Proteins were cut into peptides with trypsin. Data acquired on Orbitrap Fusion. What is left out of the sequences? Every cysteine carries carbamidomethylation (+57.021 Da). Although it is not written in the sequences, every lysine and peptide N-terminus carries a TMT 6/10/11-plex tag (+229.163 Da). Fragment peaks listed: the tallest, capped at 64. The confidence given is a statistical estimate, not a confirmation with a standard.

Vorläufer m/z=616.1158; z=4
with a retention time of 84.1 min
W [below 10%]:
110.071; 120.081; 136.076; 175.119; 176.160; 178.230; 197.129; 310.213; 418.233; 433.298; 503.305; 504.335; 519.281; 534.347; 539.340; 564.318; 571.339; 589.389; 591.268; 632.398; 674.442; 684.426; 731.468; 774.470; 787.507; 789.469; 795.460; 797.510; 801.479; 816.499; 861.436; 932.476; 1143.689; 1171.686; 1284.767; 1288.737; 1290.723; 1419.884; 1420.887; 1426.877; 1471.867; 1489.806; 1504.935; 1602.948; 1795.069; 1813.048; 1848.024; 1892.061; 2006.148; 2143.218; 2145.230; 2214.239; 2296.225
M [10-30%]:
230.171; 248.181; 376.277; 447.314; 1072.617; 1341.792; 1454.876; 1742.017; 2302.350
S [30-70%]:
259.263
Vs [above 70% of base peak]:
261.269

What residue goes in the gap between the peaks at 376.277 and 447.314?
The distance between the peaks is 71.037, which fits the residue mass of alanine (A), 71.037.

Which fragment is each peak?
y1 +K (376.277); y2 +A (447.314); y5 +GGL (674.442); y6 +D (789.469); b3 +NKD (816.499); b5 +QQ (1072.617); b6 +V (1171.686); b7 +L (1284.767); b8 +G (1341.792); b9 +L (1454.876); b10^2 +F (801.479); a6 (1143.689); a9 (1426.877); imm F (120.081); intact tag (230.171)

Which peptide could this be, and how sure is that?
NKDQQVLGLFADGGLAK - 99%

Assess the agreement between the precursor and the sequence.
m/z calculated: 616.1150. Resulting error: +1.3 ppm.